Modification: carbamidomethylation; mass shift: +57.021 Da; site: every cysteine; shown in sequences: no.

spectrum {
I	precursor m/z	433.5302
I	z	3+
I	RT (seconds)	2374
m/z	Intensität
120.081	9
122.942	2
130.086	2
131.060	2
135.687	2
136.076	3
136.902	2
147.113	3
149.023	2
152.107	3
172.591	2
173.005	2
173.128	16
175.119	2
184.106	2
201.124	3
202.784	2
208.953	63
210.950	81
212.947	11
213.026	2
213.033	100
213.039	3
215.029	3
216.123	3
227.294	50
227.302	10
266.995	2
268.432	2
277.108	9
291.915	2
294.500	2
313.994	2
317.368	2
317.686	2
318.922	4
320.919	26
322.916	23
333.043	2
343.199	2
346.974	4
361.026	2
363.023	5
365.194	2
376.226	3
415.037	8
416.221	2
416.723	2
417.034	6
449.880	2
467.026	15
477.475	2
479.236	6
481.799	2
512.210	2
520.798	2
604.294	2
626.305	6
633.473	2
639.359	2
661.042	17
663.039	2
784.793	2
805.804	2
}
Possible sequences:
  SLDGEGNFNW[+3.9949]R (confidence 0.40)
Precursor neutral mass: 1297.569 Da
Peak identities: 120.081 imm(F) | 173.128 a(2) | 175.119 y(1) | 201.124 b(2) | 365.194 y(2) | 479.236 y(3) | 626.305 y(4)

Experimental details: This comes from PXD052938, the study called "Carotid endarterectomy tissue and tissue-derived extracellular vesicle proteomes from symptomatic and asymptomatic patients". The material is from Homo sapiens. Enzyme used for proteolysis: trypsin. Instrument: Orbitrap Exploris 480 (fragmentation by HCD).